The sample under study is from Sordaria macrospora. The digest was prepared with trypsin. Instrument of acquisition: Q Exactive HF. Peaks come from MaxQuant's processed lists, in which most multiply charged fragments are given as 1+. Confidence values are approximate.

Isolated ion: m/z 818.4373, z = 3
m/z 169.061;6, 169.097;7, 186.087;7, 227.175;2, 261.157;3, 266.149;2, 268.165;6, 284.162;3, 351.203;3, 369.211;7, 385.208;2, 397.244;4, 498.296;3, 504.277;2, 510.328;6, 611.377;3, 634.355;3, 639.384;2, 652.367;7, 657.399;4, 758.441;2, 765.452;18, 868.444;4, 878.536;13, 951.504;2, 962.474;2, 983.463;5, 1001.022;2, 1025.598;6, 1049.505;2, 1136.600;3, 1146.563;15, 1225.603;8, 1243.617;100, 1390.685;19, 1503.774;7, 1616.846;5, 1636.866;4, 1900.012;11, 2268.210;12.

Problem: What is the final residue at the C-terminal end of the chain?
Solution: Residue: lysine (K).

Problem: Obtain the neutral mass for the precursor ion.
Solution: Subtract 1.00728 from the m/z and multiply the result by 3: 2452.290 Da.

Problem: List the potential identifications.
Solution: [+57.0215]-QPAVTPSVILFPPSSEELKDNK [0.90]

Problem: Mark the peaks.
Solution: PA internal at 169.097, b1+ at 186.087, IL internal at 227.175, y2+ at 261.157, PSV-H2O internal at 266.149, PAV internal at 268.165, PSV internal at 284.162, PAVT internal at 369.211, VTPS internal at 385.208, PSVI internal at 397.244, y4+ at 504.277, PSVIL internal at 510.328, PSVILF internal at 657.399, y8+ at 962.474, y18++ at 1001.022, y9+ at 1049.505, y10+ at 1146.563, y11-H2O+ at 1225.603, y11+ at 1243.617, y12+ at 1390.685, y13+ at 1503.774, y14+ at 1616.846, y17+ at 1900.012, y21+ at 2268.210

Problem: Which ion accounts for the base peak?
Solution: The peak at m/z 1243.617 is assigned to y11+, which represents the last 11 residues (PPSSEELKDNK), charge 1+.

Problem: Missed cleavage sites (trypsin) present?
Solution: 1, namely after K19.

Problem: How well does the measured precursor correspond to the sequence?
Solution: Error +2.1 ppm vs. calculated m/z 818.4356.

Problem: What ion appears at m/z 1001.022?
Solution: m/z: 1001.022 | Ion: y18++ | Description: the last 18 residues (TPSVILFPPSSEELKDNK), charge 2+